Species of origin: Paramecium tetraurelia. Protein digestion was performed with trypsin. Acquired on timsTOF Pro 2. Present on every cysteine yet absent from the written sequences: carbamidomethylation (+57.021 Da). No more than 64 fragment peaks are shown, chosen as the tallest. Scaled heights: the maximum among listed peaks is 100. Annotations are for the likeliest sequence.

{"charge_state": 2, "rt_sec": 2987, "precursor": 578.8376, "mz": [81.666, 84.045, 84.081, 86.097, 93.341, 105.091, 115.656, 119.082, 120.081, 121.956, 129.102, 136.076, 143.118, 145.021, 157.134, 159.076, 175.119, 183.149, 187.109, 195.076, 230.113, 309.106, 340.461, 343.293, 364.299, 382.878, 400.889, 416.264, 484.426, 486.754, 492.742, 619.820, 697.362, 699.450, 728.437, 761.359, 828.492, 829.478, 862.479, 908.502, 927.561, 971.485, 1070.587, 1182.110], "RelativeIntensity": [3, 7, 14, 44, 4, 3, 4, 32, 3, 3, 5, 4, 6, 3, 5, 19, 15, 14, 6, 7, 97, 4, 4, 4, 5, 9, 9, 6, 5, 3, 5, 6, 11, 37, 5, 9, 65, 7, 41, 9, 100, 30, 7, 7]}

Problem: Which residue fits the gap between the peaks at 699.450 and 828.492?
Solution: Delta = 129.042; match: glutamate (E) (residue mass 129.043).

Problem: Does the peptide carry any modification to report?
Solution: No, none.

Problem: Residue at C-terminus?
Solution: Arginine [R].

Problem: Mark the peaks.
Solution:
* 175.119 = y1+
* 416.264 = y3+
* 699.450 = y6+
* 828.492 = y7+
* 927.561 = y8+
* 230.113 = b2+
* 84.045 = imm. E-H2O
* 86.097 = imm. L/I

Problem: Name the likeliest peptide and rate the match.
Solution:
- TQVEGLLLQR | very high

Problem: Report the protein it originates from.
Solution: Uncharacterized protein (GSPATT00034967001, A0C3X1), residues 44 to 53.